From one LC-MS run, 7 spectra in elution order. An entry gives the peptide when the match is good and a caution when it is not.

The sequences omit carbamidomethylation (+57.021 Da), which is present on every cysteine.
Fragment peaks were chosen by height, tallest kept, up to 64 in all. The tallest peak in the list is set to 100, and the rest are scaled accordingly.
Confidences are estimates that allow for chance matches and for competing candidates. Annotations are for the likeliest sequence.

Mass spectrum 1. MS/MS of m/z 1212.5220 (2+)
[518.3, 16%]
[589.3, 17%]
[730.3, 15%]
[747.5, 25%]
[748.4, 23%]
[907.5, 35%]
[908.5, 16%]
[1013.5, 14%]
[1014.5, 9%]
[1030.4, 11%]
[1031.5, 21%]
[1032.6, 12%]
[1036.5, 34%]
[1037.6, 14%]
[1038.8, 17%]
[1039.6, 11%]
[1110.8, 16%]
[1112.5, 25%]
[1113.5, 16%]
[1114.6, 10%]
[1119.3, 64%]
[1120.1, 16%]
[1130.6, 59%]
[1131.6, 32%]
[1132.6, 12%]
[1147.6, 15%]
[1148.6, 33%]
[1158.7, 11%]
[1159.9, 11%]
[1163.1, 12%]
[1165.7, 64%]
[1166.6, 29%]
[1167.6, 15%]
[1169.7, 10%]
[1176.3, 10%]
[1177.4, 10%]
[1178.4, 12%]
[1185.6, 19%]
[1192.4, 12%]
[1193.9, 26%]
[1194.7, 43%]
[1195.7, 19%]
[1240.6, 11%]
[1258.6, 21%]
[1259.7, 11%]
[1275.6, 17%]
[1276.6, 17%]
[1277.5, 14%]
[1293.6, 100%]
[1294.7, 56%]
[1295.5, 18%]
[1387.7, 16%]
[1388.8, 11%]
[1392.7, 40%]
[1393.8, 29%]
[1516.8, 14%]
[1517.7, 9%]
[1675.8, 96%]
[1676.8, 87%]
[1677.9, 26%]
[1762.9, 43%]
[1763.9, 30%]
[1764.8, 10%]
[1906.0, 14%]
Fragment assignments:
518.3,y(4)
589.3,y(5)
747.5,y(7)
907.5,y(8)
1036.5,y(9)
1165.7,y(10)
1293.6,y(11)
1392.7,y(12)
1675.8,y(14)
1762.9,y(15)
1119.3,y(19)²⁺
748.4,b(7)
1031.5,b(9)
1130.6,b(10)
1258.6,b(11)
1387.7,b(12)
1516.8,b(13)
1906.0,b(17)
1147.6,y(10)-H2O
1148.6,y(10)-NH3
1275.6,y(11)-H2O
730.3,b(7)-H2O
1013.5,b(9)-H2O
1112.5,b(10)-H2O
1240.6,b(11)-H2O
908.5,y(8) M+1
1032.6,b(9) M+1
1037.6,y(9) M+1
1131.6,b(10) M+1
1166.6,y(10) M+1
1259.7,b(11) M+1
1294.7,y(11) M+1
1388.8,b(12) M+1
1393.8,y(12) M+1
1517.7,b(13) M+1
1763.9,y(15) M+1
Best hit: SVCQGESPWVQEECGTAQQSR picked at isotope +1 - confident
Chemical formula: C97H151N31O38S2
Theoretical neutral mass: 2422.0278 Da
Matched intensity: 68%
Organism: Equus caballus
Order not fixed by the main ion series: S1-V2, C3-E6, P8-W9, G15-T16, Q18-R21

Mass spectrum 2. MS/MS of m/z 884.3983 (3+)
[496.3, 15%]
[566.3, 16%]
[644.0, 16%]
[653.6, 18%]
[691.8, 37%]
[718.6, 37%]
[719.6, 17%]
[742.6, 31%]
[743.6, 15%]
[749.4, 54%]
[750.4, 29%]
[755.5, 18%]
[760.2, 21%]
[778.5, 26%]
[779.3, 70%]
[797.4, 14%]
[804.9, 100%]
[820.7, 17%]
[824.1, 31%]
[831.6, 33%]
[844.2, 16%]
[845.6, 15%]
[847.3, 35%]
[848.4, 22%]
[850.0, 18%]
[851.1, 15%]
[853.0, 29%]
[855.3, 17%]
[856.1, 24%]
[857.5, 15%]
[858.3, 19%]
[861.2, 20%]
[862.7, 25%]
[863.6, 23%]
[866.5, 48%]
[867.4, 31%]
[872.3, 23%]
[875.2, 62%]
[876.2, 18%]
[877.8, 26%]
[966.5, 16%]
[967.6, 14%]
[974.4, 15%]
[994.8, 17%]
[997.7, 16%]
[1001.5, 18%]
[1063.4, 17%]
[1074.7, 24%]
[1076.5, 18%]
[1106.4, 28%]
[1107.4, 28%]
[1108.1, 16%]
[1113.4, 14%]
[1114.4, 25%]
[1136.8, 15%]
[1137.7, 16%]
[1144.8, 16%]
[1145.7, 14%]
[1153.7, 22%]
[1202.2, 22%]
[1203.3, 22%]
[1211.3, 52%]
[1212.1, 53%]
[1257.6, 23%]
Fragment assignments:
1137.7,y(10)
691.8,y(12)²⁺
824.1,y(14)²⁺
994.8,y(17)²⁺
1074.7,y(18)²⁺
1153.7,y(20)²⁺
1211.3,y(21)²⁺
1114.4,b(10)-H2O
760.2,b(7)-NH3 or y(13)²⁺
Best hit: TQDGTCNNLQHPM[Oxidation]WGASLTAFER picked at isotope +1 - tentative

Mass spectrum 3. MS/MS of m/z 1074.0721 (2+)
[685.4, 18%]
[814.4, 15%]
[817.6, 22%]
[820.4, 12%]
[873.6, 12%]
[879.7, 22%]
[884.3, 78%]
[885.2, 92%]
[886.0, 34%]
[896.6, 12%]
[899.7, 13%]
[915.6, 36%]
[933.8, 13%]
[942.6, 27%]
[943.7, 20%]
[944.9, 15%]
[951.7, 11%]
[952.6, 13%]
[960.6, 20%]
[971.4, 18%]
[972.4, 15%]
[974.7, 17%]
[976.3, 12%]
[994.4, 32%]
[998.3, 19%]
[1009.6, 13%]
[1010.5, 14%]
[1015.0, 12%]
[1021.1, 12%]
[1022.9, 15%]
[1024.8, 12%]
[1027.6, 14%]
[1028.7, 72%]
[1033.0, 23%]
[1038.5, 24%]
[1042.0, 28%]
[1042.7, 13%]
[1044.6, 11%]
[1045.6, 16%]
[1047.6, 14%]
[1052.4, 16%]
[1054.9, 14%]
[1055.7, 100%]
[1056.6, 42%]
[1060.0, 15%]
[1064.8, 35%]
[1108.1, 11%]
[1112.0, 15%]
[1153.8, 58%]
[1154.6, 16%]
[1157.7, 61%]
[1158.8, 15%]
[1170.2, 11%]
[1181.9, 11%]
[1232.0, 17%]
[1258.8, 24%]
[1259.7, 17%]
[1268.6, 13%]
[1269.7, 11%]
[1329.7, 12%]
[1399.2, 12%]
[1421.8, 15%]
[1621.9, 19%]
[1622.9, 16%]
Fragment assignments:
817.6,y(7)
1157.7,y(10)
1258.8,y(11)
1421.8,y(12)
1621.9,y(14)
896.6,y(16)²⁺
960.6,y(17)²⁺
1329.7,b(12)
1064.8,precursor-H2O²⁺
1158.8,y(10) M+1
1259.7,y(11) M+1
1622.9,y(14) M+1
Best hit: LLQGIAEYTPKDGETIELR picked at isotope +1 - leaning

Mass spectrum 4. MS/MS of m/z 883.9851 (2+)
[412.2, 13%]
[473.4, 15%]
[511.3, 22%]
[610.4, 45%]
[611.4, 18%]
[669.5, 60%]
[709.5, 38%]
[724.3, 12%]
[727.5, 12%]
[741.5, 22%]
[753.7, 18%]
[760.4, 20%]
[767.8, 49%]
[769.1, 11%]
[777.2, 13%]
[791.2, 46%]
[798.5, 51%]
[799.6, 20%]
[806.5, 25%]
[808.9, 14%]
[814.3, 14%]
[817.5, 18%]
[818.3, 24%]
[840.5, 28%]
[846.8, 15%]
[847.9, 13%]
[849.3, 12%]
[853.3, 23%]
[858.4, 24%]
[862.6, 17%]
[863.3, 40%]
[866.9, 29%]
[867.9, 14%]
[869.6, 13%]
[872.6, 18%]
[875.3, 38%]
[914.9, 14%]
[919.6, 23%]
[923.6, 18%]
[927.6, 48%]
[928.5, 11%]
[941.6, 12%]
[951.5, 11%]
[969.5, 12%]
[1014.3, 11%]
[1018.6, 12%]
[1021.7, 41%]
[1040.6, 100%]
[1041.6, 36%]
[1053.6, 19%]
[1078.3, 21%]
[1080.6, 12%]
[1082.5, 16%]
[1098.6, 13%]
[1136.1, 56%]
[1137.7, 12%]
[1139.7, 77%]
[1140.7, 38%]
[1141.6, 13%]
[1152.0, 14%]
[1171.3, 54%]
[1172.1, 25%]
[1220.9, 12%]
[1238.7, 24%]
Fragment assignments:
473.4,y(4)
669.5,y(6)
798.5,y(7)
927.6,y(8)
1040.6,y(9)
1139.7,y(10)
1238.7,y(11)
741.5,y(14)²⁺
791.2,y(15)²⁺
727.5,b(8)
840.5,b(9)
969.5,b(10)
1098.6,b(11)
511.3,b(6)-H2O
610.4,b(7)-H2O
709.5,b(8)-H2O
951.5,b(10)-H2O
1080.6,b(11)-H2O
941.6,a(10)
875.3,precursor-H2O²⁺
799.6,y(7) M+1
928.5,y(8) M+1
1041.6,y(9) M+1
1140.7,y(10) M+1
Best hit: VSVN[Deamidated]GAVVLEEPVGQLR - fairly confident
Chemical formula: C77H131N21O26
Theoretical neutral mass: 1765.9574 Da
Matched intensity: 49%
Organism: Equus caballus
Order not fixed by the main ion series: V1-S2, N4-A6, P12-V13, G14-R17

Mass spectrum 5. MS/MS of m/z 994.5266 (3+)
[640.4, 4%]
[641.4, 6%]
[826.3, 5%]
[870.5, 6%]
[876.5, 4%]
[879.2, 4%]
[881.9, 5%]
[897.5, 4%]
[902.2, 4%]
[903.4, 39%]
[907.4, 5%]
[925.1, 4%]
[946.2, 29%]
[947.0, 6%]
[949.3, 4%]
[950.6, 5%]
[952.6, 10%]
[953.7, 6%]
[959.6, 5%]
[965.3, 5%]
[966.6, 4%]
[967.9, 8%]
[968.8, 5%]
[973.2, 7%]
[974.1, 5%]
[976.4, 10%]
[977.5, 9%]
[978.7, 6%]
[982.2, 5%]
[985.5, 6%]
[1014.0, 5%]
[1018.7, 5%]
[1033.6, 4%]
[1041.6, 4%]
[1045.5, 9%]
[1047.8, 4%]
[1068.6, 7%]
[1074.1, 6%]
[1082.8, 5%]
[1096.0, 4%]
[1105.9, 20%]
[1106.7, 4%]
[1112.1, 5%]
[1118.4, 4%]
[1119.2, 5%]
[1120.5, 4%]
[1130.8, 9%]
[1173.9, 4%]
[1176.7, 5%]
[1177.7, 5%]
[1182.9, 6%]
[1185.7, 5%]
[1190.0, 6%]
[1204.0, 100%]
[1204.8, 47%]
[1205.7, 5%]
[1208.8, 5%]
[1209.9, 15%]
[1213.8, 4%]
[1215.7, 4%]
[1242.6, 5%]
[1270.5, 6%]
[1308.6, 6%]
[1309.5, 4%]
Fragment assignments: nothing assigned
Best hit: not identified

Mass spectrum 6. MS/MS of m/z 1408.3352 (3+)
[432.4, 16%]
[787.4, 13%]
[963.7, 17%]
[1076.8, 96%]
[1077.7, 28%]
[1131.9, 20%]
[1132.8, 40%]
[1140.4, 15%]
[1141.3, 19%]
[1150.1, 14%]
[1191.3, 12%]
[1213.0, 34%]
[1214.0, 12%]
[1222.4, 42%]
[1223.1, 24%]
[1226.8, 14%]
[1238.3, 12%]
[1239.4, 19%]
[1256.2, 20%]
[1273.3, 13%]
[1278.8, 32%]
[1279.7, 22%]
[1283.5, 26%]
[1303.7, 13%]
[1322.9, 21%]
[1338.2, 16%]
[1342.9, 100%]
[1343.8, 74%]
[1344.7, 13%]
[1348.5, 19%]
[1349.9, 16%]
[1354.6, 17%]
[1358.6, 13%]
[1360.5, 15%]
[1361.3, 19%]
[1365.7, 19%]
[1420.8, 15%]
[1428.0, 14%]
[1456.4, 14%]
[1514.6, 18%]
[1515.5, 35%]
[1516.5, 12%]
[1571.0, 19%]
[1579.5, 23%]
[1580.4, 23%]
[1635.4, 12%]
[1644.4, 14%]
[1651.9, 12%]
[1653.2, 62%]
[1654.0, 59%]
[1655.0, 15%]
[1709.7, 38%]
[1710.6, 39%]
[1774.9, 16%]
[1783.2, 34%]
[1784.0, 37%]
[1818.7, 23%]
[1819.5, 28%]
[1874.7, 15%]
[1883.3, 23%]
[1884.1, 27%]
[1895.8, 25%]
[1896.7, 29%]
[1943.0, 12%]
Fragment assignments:
432.4,y(4)
1076.8,y(18)²⁺
1141.3,y(19)²⁺
1222.4,y(20)²⁺
1278.8,y(21)²⁺
1342.9,y(22)²⁺
1515.5,y(25)²⁺
1653.2,y(27)²⁺
1709.7,y(28)²⁺
1783.2,y(29)²⁺
1818.7,y(30)²⁺
1213.0,y(30)³⁺
1883.3,y(31)²⁺
1256.2,y(31)³⁺
1322.9,y(33)³⁺
1358.6,b(23)²⁺
1895.8,b(32)²⁺
1644.4,y(27)-H2O²⁺
787.4,b(8)-NH3
1140.4,y(28)³⁺ or b(20)-NH3²⁺
Best hit: AANSLEAFIFETQDKLYQPEYQEVSTEEQ[Deamidated]REDISGR picked at isotope +1 - tentative or AANSLEAFIFETQDKLYQPEYQ[Deamidated]EVSTEEQREDISGR picked at isotope +1 - doubtful or AANSLEAFIFETQDKLYQPEYQEVSTEEQREDISGR picked at isotope +2 - doubtful or AANSLEAFIFETQ[Deamidated]DKLYQPEYQEVSTEEQREDISGR picked at isotope +1 - doubtful
A deamidated peptide is hard to tell from a heavier isotope of the unmodified one.
Organism: Equus caballus

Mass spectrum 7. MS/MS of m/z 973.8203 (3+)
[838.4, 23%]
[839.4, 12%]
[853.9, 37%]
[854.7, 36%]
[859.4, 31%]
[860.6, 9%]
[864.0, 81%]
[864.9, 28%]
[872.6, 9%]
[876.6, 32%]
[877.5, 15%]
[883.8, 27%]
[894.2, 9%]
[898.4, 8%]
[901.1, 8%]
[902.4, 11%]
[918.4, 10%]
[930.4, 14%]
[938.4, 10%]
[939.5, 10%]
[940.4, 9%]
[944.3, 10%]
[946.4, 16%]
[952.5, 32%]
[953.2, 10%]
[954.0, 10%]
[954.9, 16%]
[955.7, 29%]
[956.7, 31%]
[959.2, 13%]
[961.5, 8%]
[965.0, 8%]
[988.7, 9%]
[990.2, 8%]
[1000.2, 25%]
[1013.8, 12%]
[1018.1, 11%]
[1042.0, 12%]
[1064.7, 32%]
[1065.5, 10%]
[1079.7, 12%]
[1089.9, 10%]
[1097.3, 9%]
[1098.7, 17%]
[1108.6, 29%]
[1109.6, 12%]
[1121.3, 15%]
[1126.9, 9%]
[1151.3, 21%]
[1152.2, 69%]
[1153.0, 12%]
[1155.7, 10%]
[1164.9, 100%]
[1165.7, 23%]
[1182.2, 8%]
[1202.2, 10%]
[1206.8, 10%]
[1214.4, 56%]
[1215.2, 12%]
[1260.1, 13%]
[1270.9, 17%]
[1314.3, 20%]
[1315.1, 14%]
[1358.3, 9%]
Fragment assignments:
1000.2,y(18)²⁺
1064.7,y(19)²⁺
1121.3,y(20)²⁺
1164.9,y(21)²⁺
1214.4,y(22)²⁺
1314.3,y(24)²⁺
902.4,b(9)-H2O
876.6,y(24)³⁺ or y(15)-H2O²⁺
956.7,y(8) or y(17)²⁺
Best hit: M[Oxidation]GSSLVSIESAAESSFLSYRVEPLQSK picked at isotope +1 - fairly confident
Chemical formula: C126H204N32O45S
Theoretical neutral mass: 2917.4379 Da
Matched intensity: 26%
Organism: Equus caballus
Order not fixed by the main ion series: M1-S3, S4-L5, S10-K27

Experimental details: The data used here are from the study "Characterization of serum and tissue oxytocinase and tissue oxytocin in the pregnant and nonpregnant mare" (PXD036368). The sample was obtained from Equus caballus. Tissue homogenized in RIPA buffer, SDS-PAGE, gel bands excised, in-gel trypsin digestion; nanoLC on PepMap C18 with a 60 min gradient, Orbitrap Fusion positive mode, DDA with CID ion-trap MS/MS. Cleaved with trypsin. Source instrument: Orbitrap Fusion. The fragment scans are low resolution (about ±0.5 m/z).